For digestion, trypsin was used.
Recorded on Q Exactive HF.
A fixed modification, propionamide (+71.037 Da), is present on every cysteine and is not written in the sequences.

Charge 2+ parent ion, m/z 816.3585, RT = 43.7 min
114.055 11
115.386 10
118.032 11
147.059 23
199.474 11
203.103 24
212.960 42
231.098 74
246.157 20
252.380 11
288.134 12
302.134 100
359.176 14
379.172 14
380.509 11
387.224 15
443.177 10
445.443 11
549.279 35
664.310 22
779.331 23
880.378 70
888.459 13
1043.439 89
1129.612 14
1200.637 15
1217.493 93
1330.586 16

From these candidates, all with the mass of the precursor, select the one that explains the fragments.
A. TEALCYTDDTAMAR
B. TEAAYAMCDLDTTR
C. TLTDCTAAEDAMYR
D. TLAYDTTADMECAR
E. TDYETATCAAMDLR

Answer: A
The b and y ion matches total 10 for A, 3 for B, 0 for C, 1 for D and 0 for E.

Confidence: 99%
Marked peaks: a2 (203.103), b2 (231.098), y2 (246.157), b3 (302.134), internal-ALC (359.176), y5 (549.279), y6 (664.310), y7 (779.331), y8 (880.378), y9 (1043.439), y10 (1217.493), y11 (1330.586)